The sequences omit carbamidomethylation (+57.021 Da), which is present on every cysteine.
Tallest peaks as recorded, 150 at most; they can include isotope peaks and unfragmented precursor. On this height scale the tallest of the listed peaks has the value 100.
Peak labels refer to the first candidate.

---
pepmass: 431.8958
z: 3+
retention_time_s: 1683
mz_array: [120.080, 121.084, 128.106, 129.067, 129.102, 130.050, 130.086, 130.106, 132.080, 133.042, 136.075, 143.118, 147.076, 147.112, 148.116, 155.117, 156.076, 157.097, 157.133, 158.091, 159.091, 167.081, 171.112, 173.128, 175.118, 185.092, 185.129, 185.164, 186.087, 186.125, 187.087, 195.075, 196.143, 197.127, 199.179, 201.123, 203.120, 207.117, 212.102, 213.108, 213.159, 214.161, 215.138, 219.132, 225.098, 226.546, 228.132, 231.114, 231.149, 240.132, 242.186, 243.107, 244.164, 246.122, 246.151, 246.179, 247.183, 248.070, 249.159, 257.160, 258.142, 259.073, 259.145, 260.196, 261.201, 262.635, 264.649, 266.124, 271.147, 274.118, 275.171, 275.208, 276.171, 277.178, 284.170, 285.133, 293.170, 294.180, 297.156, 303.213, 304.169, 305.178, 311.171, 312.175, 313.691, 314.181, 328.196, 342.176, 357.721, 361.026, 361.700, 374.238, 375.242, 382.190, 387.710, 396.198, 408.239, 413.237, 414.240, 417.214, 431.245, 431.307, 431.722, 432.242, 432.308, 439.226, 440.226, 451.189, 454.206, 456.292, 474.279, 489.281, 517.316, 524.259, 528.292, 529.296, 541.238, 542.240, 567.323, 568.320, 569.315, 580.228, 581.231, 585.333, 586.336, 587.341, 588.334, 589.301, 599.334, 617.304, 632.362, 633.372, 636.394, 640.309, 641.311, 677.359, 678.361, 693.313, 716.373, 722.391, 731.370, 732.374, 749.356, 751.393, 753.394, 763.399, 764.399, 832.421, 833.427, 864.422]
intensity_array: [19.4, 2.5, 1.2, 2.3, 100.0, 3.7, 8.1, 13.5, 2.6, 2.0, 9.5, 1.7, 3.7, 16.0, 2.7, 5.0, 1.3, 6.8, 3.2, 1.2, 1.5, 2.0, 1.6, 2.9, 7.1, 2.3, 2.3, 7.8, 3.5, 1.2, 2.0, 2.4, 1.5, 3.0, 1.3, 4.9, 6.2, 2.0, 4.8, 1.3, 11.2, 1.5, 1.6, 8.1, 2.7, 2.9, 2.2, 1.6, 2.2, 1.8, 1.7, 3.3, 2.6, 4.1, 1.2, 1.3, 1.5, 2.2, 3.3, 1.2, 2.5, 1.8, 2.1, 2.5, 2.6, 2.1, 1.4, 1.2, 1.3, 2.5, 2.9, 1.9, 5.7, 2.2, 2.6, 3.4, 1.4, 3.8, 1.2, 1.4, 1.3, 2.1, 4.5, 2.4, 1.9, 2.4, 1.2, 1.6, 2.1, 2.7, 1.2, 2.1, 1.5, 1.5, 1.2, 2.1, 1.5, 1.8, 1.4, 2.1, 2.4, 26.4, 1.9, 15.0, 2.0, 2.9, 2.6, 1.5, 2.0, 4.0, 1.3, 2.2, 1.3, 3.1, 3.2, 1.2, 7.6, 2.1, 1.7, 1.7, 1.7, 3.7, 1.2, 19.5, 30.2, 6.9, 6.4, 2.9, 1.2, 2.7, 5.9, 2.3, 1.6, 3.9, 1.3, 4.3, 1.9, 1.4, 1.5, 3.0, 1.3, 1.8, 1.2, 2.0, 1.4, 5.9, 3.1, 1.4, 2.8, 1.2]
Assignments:
ion	m/z
Imm-F	120.080
Imm-F isotope	121.084
y1-H2O	129.102
y1-NH3	130.086
y1-H2O isotope	130.106
Imm-C(cam)	133.042
y1	147.112
y1 isotope	148.116
b3++	207.117
b4-NH3++	262.635
b4++	271.147
b2	276.171
b2 isotope	277.178
y2	294.180
b3-NH3	396.198
b3	413.237
y3	454.206
b4-NH3	524.259
y4	541.238
y4 isotope	542.240
y5	640.309
y5 isotope	641.311
y6	753.394
y7-NH3	864.422
Interpretation: KFHQLVSCFK, probability 99%
Mods: only the fixed ones; Molecular formula: C60H92N16O14S; Theoretical neutral mass: 1292.6700 Da; Cleavages seen: 8 of 9; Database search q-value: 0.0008; Source protein: ADP-heptose:LPS heptosyltransferase (Ferpe_1861, H9UEG8); Position in protein: 58-67; Precursor neutral mass: 1292.666 Da

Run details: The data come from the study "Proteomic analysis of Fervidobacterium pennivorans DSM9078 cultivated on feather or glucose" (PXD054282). Sample: Fervidobacterium pennivorans DSM 9078. Conditions of this sample: strain: DSM 9078; genome: CP003260. The enzyme used for digestion was trypsin. Acquisition instrument: Orbitrap Exploris 480.